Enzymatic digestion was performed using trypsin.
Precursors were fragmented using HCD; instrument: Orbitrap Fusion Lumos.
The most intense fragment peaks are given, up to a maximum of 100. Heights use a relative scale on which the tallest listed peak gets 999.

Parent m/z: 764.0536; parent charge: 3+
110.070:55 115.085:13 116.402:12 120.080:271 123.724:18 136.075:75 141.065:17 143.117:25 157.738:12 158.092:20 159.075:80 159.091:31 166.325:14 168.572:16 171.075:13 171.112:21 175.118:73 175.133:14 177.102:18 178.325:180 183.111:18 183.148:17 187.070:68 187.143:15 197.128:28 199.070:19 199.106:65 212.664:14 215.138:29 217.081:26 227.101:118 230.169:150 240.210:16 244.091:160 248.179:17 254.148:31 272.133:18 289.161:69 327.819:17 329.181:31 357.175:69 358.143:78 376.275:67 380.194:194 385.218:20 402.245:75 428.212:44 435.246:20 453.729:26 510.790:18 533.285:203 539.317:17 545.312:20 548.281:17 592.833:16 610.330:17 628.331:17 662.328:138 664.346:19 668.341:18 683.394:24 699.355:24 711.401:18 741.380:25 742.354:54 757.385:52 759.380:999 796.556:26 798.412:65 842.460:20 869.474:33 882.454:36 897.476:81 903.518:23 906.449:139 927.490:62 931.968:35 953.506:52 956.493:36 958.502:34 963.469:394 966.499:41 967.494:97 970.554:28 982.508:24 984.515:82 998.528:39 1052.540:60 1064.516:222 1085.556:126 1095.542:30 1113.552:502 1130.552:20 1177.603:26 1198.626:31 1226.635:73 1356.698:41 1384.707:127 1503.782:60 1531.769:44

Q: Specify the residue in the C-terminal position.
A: R, that is, arginine.

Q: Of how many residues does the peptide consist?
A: It has 22 residues.

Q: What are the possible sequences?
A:
- DAGLAVRDVSELTGFPEMLGGR: 0.99

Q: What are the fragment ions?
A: 759.380 y7, 1113.552 b11, 963.469 y9, 120.080 imm. F, 1064.516 y10, 533.285 y5, 380.194 y7²⁺, 244.091 b3, 906.449 y8, 662.328 y6, 1384.707 b14, 1085.556 a11, 227.101 internal PE, 967.494 y18²⁺, 984.515 b10, 897.476 b9, 159.075 a2, 358.143 internal PEM, 402.245 y4, 175.118 y1, 1226.635 b12, 289.161 y3, 357.175 b4, 187.070 b2, 798.412 b8, 199.106 internal PE-CO, 1503.782 a15, 1052.540 y20²⁺, 742.354 y7-NH3, 757.385 b15-H2O²⁺, 1531.769 b15, 428.212 b5, 966.499 b10-H2O, 931.968 y17²⁺, 329.181 a4, 1095.542 b11-H2O, 215.138 internal LT, 197.128 internal LT-H2O, 1177.603 y11, 217.081 internal SE, 453.729 y8²⁺, 143.117 internal GL-CO, 171.112 internal GL, 385.218 y4-NH3, 158.092 y1-NH3, 199.070 internal SE-H2O, 664.346 b13²⁺, 272.133 y3-NH3, 548.281 b11-H2O²⁺, 187.143 internal LT-CO

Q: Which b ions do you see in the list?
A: b2, b3, b4, b5, b8, b9, b10, b11, b12, b13, b14 and b15.

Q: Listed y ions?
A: y1, y3, y4, y5, y6, y7, y8, y9, y10, y11, y17, y18 and y20.

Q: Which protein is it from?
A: Bifunctional purine biosynthesis protein ATIC (ATIC, P31939), residues 43 to 64.